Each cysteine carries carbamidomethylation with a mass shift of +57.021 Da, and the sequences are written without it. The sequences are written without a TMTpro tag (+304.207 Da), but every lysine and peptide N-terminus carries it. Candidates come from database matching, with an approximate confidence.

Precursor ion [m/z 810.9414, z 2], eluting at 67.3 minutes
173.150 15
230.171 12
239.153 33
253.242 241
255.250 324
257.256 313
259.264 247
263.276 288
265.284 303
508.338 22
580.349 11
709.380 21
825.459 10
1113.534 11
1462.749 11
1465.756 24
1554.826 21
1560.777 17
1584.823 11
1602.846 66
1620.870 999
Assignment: FQESTSEGK
How sure: 0.90
Mods: only the fixed ones
Precursor error: +1.9 ppm
Share of listed intensity explained: 35%
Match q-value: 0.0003
Neutral mass: 1619.868 Da
Fragment ions:
mz,ion
508.338,y2
709.380,b3
825.459,y5
1113.534,b7
1620.870,precursor

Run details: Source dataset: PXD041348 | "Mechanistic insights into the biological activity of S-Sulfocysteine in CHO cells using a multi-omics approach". Source organism: Cricetulus griseus. The sample: run type: fraction series; strain: CHO-K1 GS; material: cells; extract: tryptic peptides, high pH reversed-phase fraction; fraction: fraction 2. Proteins were digested with trypsin. Mass spectrometer: timsTOF Pro.